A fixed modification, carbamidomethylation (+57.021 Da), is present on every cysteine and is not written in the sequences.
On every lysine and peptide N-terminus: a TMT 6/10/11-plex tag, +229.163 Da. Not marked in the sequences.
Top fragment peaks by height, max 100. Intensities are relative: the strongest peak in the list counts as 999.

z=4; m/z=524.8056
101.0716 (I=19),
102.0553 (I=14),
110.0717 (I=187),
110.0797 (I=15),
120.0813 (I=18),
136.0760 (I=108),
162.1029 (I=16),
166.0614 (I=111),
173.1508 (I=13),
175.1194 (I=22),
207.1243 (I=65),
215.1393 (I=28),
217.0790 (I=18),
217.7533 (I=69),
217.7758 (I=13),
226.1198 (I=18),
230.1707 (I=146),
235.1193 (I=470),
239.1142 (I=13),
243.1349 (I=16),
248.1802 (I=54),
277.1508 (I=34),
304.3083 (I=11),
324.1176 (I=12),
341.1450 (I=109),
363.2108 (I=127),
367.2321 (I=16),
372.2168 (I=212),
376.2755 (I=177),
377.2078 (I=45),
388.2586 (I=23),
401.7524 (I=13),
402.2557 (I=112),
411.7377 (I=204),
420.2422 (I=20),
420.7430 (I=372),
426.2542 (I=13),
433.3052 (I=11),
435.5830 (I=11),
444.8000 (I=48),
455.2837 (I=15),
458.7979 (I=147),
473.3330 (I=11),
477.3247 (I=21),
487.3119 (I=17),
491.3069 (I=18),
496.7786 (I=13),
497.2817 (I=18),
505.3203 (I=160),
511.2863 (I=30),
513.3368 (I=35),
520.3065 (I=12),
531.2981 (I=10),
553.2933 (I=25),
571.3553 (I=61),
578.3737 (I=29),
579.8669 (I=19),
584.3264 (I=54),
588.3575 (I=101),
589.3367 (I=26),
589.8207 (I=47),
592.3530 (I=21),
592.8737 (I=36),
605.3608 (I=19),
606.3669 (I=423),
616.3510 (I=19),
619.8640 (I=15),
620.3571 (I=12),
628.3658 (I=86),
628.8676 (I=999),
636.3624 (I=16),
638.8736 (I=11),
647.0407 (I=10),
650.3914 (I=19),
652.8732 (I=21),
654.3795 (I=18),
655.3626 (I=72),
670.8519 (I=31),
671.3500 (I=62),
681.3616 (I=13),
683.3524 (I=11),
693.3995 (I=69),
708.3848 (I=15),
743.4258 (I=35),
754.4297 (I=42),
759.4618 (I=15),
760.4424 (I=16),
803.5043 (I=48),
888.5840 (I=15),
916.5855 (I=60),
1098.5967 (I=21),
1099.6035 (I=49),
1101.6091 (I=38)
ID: KSELPQDPHTEK
Confidence: 0.99
PTMs: only the fixed ones; Intensity explained: 71%
Peaks accounted for: 376.2755 [y1]; 505.3203 [y2]; 606.3669 [y3]; 743.4258 [y4]; 372.2168 [y4^2]; 420.7430 [y5^2]; 803.5043 [b3]; 402.2557 [b3^2]; 916.5855 [b4]; 458.7979 [b4^2]; 571.3553 [b6^2]; 628.8676 [b7^2]; 531.2981 [b10^3]; 487.3119 [y2-18]; 588.3575 [y3-18]; 589.3367 [y3-17]; 363.2108 [y4-18^2]; 411.7377 [y5-18^2]; 619.8640 [b7-18^2]; 620.3571 [b7-17^2]; 520.3065 [p-18^4]; 207.1243 [PH-28 internal]; 215.1393 [EL-28 internal]; 226.1198 [PQ internal]; 235.1193 [PH internal]; 239.1142 [HT internal]; 243.1349 [EL internal]; 341.1450 [PQD internal]; 101.0716 [imm(Q)]; 102.0553 [imm(E)]; 110.0717 [imm(H)]; 230.1707 [tag ion]

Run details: The material is from Rattus norvegicus. Sample conditions: material: adenohypophysis; multiplexed conditions: negative control and GnRH (gonadorelin) treated. The protease here was trypsin. Tandem mass spectra were obtained on Q Exactive HF by means of HCD fragmentation.